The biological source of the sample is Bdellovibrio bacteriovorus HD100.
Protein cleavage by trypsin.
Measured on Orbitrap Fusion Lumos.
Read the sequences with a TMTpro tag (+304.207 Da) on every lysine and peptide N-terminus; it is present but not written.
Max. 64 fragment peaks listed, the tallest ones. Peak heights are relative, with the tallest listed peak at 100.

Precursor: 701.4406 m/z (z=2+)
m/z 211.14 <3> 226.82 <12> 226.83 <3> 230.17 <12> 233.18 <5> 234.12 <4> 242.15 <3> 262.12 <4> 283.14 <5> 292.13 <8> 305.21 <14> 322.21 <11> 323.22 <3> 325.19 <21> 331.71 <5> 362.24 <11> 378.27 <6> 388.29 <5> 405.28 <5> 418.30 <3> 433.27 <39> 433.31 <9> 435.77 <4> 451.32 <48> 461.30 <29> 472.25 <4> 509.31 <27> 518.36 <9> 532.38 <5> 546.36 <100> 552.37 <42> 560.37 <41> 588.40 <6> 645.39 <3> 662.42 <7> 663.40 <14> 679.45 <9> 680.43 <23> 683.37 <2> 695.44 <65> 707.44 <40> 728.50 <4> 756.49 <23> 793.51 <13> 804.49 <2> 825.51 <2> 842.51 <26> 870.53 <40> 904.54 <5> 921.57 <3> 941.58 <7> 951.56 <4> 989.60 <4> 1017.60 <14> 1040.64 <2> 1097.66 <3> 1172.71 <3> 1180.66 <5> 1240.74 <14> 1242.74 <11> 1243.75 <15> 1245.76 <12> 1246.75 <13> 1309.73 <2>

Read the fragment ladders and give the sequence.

The precursor ion (m/z 701.4406, charge 2+) has a neutral mass of 1400.867 Da.

y series, C-terminal residue first, counted from water plus a proton (19.018):
y1 451.32: +432.30 = K(+304.21)
y3 695.44: +244.12 = maybe F + P, or L/I + M; order not shown
y4 842.51: +147.07 = F
y5 941.58: +99.07 = V
y6 1040.64: +99.06 = V
Delta mass, final y ion to intact peptide (MH+): 361.23 = G with the terminal +304.21

b ions in order from the N-terminus, measured from a proton (1.007):
b1 362.24: +361.23 = G with the terminal +304.21
b2 461.30: +99.06 = V
b3 560.37: +99.07 = V
b4 707.44: +147.07 = F
b5 804.49: +97.05 = P
b6 951.56: +147.07 = F
Last b -> MH+ - H2O (whole peptide): 432.30 = K(+304.21)

So the match is GVVFPFK, and its mass works out to 1400.868 Da.

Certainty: near certain
Fragment matches: 305.21: whole tag; 362.24: b_1; 433.31: a_2; 451.32: y_1; 461.30: b_2; 532.38: a_3; 560.37: b_3; 679.45: a_4; 695.44: y_3; 707.44: b_4; 804.49: b_5; 842.51: y_4; 941.58: y_5; 951.56: b_6; 1040.64: y_6
Apparently also in the isolation window: QLPLNFYQIQTK [z=3] - 546.36: b_2; 552.37: y_2; 680.43: y_3; 756.49: b_4; 793.51: y_4; 870.53: b_5; 921.57: y_5; 1017.60: b_6; 1180.66: b_7